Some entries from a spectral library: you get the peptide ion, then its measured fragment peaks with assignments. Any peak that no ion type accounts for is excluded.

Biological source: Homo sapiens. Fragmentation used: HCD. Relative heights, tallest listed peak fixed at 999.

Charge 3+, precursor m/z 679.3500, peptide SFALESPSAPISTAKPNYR
120.081   206 [immonium F]; 157.134   161 [int AL-CO]; 175.119   105 [y1+]; 185.129   108 [int AL]; 207.113   999 [a2+]; 235.108   758 [b2+];
306.145   656 [b3+]; 549.279   574 [y4+]; 573.817   478 [y10++]; 609.335   95 [y11++]; 677.368   164 [y5+]; 701.379   376 [y13++];
744.901   192 [y14++]; 748.415   155 [y6+]; 849.458   123 [y7+]; 936.493   376 [y8+]; 1146.627   626 [y10+]
ID confidence: high

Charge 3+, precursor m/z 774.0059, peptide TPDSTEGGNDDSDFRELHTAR
171.112   314 [a2+]; 199.108   116 [b2+]; 213.086   106 [int PD]; 314.134   167 [b3+]; 383.152   77 [b4-H2O+]; 515.283   820 [y8++];
572.792   102 [y9++]; 616.308   380 [y10++]; 631.251   110 [b6+]; 673.823   334 [y11++]; 740.318   397 [y20+++]; 768.333   163 [p-NH3+++];
816.869   107 [y14++]; 845.380   767 [y15++]; 845.880   999 [y15++ iso1]; 900.898   97 [y16-H2O++]; 909.900   574 [y16++]; 960.426   432 [y17++];
994.935   137 [y18-H2O++]; 1003.939   536 [y18++]
ID confidence: very high

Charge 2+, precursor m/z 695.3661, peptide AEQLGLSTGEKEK
129.102   103 [y1-H2O+]; 130.086   42 [y1-NH3+]; 147.113   85 [y1+]; 173.092   172 [a2+]; 201.087   296 [b2+]; 214.155   59 [int QL-CO];
240.097   44 [int EQ-H2O]; 242.149   86 [int QL]; 258.109   75 [int EQ]; 258.145   65 [y2-H2O+]; 276.155   68 [y2+]; 329.146   636 [b3+];
404.250   109 [y3+]; 414.234   48 [a4+]; 442.229   106 [b4+]; 499.253   85 [b5+]; 531.297   43 [y10++]; 586.322   205 [y11-H2O++];
586.814   350 [y11-NH3++]; 590.317   110 [y5+]; 595.326   194 [y11++]; 612.332   53 [b6+]; 659.848   66 [y12++]; 686.356   44 [p-H2O++];
686.858   85 [p-NH3++]; 691.363   212 [y6+]; 778.394   487 [y7+]; 891.479   205 [y8+]; 930.481   50 [y9-H2O+]; 948.500   999 [y9+];
1061.586   411 [y10+]; 1172.618   67 [y11-NH3+]; 1189.642   51 [y11+]; 1243.608   45 [b12+]
ID confidence: very high